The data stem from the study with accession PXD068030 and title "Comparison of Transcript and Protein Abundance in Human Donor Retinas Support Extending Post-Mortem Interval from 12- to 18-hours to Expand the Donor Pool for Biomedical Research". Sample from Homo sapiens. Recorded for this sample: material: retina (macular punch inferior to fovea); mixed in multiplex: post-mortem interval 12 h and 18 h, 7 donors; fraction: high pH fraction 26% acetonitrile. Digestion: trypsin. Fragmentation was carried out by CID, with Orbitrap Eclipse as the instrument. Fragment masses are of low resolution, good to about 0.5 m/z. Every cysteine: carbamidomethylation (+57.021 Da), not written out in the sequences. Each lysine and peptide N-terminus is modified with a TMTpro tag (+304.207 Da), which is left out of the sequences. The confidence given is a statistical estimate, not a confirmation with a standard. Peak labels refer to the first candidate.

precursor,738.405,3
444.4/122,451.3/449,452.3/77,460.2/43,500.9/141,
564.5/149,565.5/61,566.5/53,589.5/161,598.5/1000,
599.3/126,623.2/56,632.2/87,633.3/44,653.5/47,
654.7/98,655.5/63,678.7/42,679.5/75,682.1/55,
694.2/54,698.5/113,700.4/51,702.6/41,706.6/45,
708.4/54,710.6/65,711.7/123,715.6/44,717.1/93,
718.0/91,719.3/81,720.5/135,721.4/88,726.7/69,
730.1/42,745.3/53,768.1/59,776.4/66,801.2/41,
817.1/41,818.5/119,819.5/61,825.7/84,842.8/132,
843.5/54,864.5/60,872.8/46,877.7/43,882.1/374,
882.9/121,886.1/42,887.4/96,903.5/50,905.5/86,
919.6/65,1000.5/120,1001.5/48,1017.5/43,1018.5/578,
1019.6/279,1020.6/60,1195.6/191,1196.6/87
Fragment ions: y1 +K (451.3) | y2 +L (564.5) | y3 +D (679.5) | y5 +QG (864.5) | y8 +PSM[Oxidation] (1195.6) | y8^2 (598.5) | y9^2 +L (654.7) | y10^2 +S (698.5) | b5 (818.5) | b6 +S (905.5) | b7 +L (1018.5) | b12^2 (768.1) | b13^2 +D (825.7) | b14^2 +L (882.1) | y8-18^2 (589.5) | b6-18 (887.4) | b7-18^2 (500.9) | y1 isotope (452.3) | y2 isotope (565.5) | b5 isotope (819.5) | b7 isotope (1019.6) | y8 isotope (1196.6)
Proposed sequence: VEADVSLPSM[Oxidation]QGDLK 99%
Modifications: oxidation on M10 | Formula: C83[13C]14H163N19[15N]4O32S | Calculated monoisotopic mass: 2212.1906 Da | Share of listed intensity explained: 61% | Bond coverage: 7 of 14 | Protein's organism: Homo sapiens | Precursor neutral mass: 2212.193 Da